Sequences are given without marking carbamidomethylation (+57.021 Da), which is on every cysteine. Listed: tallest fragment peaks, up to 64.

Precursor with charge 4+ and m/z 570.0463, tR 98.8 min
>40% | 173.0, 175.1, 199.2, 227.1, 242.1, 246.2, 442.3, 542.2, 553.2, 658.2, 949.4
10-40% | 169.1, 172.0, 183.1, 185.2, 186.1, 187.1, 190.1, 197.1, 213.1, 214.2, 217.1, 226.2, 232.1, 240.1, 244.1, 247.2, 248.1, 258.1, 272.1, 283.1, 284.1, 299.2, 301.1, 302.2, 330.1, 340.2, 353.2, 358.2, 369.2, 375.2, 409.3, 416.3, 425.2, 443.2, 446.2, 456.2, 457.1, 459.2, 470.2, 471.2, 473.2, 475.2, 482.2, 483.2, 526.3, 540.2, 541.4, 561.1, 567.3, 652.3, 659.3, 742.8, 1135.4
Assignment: DGQIQFVLLKGEPGHPDAEAR, probability 99%
Molecular formula: C100H157N29O32; Calculated mass: 2276.1549 Da; Cleavages seen: 12 of 20; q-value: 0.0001; Protein: D-galactose/methyl-galactoside binding periplasmic protein MglB (mglB, P0AEE5); Location: 161-181; Species: Escherichia coli; Measured neutral mass: 2276.156 Da
Peak annotations: y6 = 658.2, b5 = 542.2, y9 = 949.4, y1 = 175.1, y2 = 246.2, b2 = 173.0, b3 = 301.1, y6 isotope = 659.3, y5 = 561.1, y4 = 446.2, y11 = 1135.4, y9^2+ = 475.2, y3-17 = 358.2, y3 = 375.2, y10^2+ = 540.2

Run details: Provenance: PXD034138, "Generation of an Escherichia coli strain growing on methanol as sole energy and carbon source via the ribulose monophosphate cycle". The sample is from Escherichia coli. Experimental condition: material: cells. The digesting enzyme was trypsin. The instrument in this experiment was Orbitrap Fusion Lumos. Fragment tolerance: 0.5 m/z.